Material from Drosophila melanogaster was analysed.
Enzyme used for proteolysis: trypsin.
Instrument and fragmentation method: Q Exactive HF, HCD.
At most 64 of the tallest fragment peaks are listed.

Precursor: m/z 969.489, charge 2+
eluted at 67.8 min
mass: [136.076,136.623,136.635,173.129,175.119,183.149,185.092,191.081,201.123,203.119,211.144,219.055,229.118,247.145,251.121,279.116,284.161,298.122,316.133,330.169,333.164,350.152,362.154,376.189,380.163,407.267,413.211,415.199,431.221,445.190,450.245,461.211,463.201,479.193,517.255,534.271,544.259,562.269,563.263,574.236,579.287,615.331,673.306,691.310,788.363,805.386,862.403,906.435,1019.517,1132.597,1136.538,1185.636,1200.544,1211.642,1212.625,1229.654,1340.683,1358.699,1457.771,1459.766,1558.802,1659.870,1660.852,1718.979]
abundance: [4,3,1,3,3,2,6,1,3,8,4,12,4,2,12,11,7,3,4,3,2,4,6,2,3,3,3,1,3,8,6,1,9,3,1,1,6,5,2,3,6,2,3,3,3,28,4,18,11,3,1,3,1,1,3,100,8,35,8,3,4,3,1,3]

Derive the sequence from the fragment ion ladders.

The neutral mass of the precursor (m/z 969.489, 2+) is 1936.963 Da.

The y ions, taken from the C-terminus, build up from water plus a proton (19.018):
y1 175.119: +156.101 = R
y3 450.245: +275.126 = tentatively F + Q, or K + M(+15.99), order unknown
y4 579.287: +129.042 = E
y6 805.386: +226.099 = tentatively E + P, order unknown
y7 906.435: +101.049 = T
y8 1019.517: +113.082 = L/I
y9 1132.597: +113.080 = L/I
y10 1229.654: +97.057 = P
y11 1358.699: +129.045 = E
y12 1457.771: +99.072 = V
y13 1558.802: +101.031 = T
y14 1659.870: +101.068 = T
Remainder from the last y ion to MH+: 278.10 = tentatively D + Y, or F + M, order unknown

b series, reading in from the N-terminus, initial value a proton (1.007):
b2 279.116: +278.109 = tentatively D + Y, or F + M, order unknown
b3 380.163: +101.047 = T

These singly charged ions give only part of the sequence: <278.109>TTVEPLLT<226.099>E<275.126>R. Any L could be I.

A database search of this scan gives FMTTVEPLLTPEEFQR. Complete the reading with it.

The gap of 278.109 is FM, calculated 278.109.
The gap of 226.099 is PE, calculated 226.095.
The gap of 275.126 is FQ, calculated 275.127.
Total: 1936.960 Da calculated, 1936.963 Da from the precursor.

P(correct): 99%
Interpreted peaks: 173.129 [int(TV-CO)] | 175.119 [y1] | 183.149 [int(PL-CO)] | 201.123 [int(TV)] | 211.144 [int(PL)] | 229.118 [int(VE)] | 251.121 [a2] | 279.116 [b2] | 330.169 [int(TVE)] | 362.154 [b3-H2O] | 380.163 [b3] | 450.245 [y3] | 463.201 [b4-H2O] | 562.269 [b5-H2O] | 579.287 [y4] | 615.331 [y10 2+] | 691.310 [b6-H2O] | 788.363 [b7-H2O] | 805.386 [y6] | 906.435 [y7] | 1019.517 [y8] | 1132.597 [y9] | 1211.642 [y10-H2O] | 1212.625 [b11-H2O] | 1229.654 [y10] | 1340.683 [y11-H2O] | 1358.699 [y11] | 1457.771 [y12] | 1558.802 [y13] | 1659.870 [y14]